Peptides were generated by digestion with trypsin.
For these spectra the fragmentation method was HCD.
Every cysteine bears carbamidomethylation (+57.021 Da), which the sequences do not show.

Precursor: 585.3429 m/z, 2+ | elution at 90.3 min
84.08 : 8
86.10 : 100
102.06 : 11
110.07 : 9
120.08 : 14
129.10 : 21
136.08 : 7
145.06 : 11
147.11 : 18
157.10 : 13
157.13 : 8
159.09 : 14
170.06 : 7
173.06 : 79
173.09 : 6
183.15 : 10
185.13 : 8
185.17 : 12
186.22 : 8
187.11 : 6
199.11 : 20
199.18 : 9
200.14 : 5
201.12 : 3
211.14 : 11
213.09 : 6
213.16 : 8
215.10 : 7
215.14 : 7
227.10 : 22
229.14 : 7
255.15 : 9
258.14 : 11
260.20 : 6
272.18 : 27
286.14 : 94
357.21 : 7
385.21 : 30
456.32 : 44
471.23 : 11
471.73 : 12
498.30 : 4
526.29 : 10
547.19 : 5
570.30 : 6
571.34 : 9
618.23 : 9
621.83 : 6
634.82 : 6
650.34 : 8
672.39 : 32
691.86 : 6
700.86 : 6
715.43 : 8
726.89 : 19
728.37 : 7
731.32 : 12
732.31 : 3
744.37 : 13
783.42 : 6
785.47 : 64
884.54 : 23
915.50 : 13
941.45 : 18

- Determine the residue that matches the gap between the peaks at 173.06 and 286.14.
  That is a gap of 113.08, so it matches leucine or isoleucine (L/I) (residue mass 113.08).

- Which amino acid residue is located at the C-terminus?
  That is lysine (K).

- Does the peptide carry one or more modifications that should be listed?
  Yes, it has carbamylation on the N-terminus.

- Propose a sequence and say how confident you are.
  [Carbamyl]-ELVITDPVIK [99%]

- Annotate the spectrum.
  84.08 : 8 imm. K-NH3
86.10 : 100 imm. L/I
102.06 : 11 imm. E
110.07 : 9 ?
120.08 : 14 ?
129.10 : 21 y1-H2O
136.08 : 7 ?
145.06 : 11 a1
147.11 : 18 y1
157.10 : 13 ?
157.13 : 8 ?
159.09 : 14 ?
170.06 : 7 ?
173.06 : 79 b1
173.09 : 6 ?
183.15 : 10 ?
185.13 : 8 ?
185.17 : 12 internal-LV-CO
186.22 : 8 ?
187.11 : 6 ?
199.11 : 20 ?
199.18 : 9 ?
200.14 : 5 ?
201.12 : 3 ?
211.14 : 11 ?
213.09 : 6 internal-DP
213.16 : 8 internal-LV
215.10 : 7 ?
215.14 : 7 internal-IT
227.10 : 22 ?
229.14 : 7 ?
255.15 : 9 ?
258.14 : 11 a2
260.20 : 6 y2
272.18 : 27 ?
286.14 : 94 b2
357.21 : 7 a3
385.21 : 30 b3
456.32 : 44 y4
471.23 : 11 ?
471.73 : 12 ?
498.30 : 4 ?
526.29 : 10 ?
547.19 : 5 ?
570.30 : 6 ?
571.34 : 9 y5
618.23 : 9 ?
621.83 : 6 ?
634.82 : 6 ?
650.34 : 8 ?
672.39 : 32 y6
691.86 : 6 ?
700.86 : 6 ?
715.43 : 8 ?
726.89 : 19 ?
728.37 : 7 ?
731.32 : 12 ?
732.31 : 3 ?
744.37 : 13 ?
783.42 : 6 ?
785.47 : 64 y7
884.54 : 23 y8
915.50 : 13 ?
941.45 : 18 ?

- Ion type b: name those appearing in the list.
  b1, b2 and b3.

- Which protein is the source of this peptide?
  Arginine-glutamic acid dipeptide repeats protein (RERE, Q9P2R6), residues 214 to 223.

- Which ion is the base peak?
  m/z 86.10 is assigned as imm. L/I, that is, the immonium ion of leucine or isoleucine.

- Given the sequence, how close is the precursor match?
  We calculate m/z 585.3424, so the error is +0.8 ppm.